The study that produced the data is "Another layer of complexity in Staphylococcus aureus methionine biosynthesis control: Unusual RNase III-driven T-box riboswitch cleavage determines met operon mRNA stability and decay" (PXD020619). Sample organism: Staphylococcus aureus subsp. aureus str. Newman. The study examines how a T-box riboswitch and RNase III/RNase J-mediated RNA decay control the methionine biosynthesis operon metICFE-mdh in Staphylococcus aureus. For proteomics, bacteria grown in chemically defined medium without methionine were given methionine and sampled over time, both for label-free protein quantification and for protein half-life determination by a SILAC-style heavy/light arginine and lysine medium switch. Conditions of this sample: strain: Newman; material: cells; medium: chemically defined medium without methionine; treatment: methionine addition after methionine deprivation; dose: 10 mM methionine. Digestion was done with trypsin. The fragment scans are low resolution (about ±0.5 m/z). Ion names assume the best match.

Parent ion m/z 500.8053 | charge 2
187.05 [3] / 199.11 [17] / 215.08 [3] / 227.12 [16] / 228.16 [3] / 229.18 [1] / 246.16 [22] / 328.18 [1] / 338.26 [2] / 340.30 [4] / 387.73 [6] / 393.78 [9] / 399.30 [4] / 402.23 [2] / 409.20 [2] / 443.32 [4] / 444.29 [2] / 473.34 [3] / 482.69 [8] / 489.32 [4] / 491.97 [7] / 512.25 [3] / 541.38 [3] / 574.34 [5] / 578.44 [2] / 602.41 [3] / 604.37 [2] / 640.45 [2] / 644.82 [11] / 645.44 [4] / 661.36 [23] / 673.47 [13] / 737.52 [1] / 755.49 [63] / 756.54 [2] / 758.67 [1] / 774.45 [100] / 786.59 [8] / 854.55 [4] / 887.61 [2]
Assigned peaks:
755.49  b7
246.16  y2
673.47  y6
393.78  y7(2+)
786.59  y7
491.97  p-H2O(2+)
489.32  y4
399.30  b4
443.32  y8(2+)
854.55  b8
187.05  a2
602.41  y5
215.08  b2
512.25  b5
756.54  b7+i
640.45  b6
ID: DVIALKDVK
Confidence in the match: 99%
Other candidates: none
Mods: none | Chemical formula: C45H81N11O14 | Mass error: -0.4 ppm | Bond coverage: 8 of 8 | Protein: Uncharacterized protein (NWMN_0364, A0A0H3K685) | Protein positions: 44-52 | Measured neutral mass: 999.596 Da | Order taken from the database: none